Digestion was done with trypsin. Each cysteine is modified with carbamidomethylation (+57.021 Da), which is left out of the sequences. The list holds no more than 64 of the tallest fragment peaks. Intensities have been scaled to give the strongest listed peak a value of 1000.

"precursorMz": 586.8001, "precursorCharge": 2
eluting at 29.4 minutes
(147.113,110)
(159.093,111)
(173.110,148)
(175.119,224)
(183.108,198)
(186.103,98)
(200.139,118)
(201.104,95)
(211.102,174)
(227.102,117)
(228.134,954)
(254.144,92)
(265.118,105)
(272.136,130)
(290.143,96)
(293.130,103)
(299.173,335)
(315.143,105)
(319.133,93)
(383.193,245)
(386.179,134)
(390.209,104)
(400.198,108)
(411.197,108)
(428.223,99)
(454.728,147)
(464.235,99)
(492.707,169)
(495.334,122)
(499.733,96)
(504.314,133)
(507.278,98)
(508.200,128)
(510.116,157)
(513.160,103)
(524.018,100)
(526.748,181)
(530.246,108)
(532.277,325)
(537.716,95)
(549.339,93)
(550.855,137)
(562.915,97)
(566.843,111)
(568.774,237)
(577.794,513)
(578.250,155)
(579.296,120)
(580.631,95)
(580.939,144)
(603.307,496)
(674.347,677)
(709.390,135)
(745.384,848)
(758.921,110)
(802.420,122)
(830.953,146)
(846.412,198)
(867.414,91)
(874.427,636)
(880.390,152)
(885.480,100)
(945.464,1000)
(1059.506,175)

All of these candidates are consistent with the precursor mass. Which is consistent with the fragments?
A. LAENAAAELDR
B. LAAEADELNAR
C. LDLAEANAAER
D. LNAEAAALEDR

The peptide is LNAEAAALEDR (D). The matched b and y ions number 7 for A, 2 for B, 2 for C and 11 for D.

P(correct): 0.99
Interpreted peaks:
- y1+, 175.12
- a2+, 200.14
- b2+, 228.13
- y2-H2O+, 272.14
- y2+, 290.14
- b3+, 299.17
- y9-H2O++, 464.24
- y4+, 532.28
- parent-H2O++, 577.79
- y5+, 603.31
- y6+, 674.35
- y7+, 745.38
- y8+, 874.43
- y9+, 945.46
- y10+, 1059.51